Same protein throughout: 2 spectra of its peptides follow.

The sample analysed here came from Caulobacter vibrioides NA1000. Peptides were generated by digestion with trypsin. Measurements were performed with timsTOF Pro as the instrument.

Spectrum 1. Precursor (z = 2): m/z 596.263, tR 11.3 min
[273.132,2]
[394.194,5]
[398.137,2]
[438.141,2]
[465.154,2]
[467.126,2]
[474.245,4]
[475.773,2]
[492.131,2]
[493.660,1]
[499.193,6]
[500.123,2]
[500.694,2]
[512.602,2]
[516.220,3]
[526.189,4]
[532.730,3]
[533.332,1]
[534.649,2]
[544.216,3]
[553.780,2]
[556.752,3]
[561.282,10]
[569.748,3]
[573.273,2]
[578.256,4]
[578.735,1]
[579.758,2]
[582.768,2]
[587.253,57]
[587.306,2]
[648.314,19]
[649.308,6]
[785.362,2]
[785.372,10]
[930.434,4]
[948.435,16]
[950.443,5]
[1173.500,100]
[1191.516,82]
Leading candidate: QDYHSSPAMR
Assignment confidence: near certain
What each peak is: y4 (474.245), b9-NH3++ (500.694), a4 (516.220), b4 (544.216), y5 (561.282), prec-H2O++ (587.253), y6 (648.314), y7 (785.372), y8-H2O (930.434), y8 (948.435), prec (1191.516)

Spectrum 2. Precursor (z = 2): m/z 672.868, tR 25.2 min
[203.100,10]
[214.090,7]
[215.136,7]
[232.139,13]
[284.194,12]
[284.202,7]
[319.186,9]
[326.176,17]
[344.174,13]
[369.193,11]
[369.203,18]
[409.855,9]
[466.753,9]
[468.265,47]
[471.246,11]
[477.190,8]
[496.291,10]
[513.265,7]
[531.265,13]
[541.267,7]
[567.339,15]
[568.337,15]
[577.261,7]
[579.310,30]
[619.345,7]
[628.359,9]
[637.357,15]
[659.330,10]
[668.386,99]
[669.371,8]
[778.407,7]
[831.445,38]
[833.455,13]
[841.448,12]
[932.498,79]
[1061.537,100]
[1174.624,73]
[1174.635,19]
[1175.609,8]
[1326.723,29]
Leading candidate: AVIETYTVVHGR
Assignment confidence: near certain
What each peak is: y2 (232.139), b3 (284.194), y3 (369.203), y8++ (466.753), y4 (468.265), y9++ (531.265), y5 (567.339), y10-NH3++ (579.310), y11++ (637.357), b6-H2O (659.330), y6 (668.386), b7 (778.407), y7 (831.445), y8 (932.498), y9 (1061.537), y10 (1174.624)

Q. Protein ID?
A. Acetyl-coenzyme A synthetase (CCNA_02045, A0A0H3C820).

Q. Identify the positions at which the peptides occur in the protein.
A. QDYHSSPAMR (301-310), AVIETYTVVHGR (447-458).

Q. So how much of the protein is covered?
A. Coverage 4% (22/516 residues).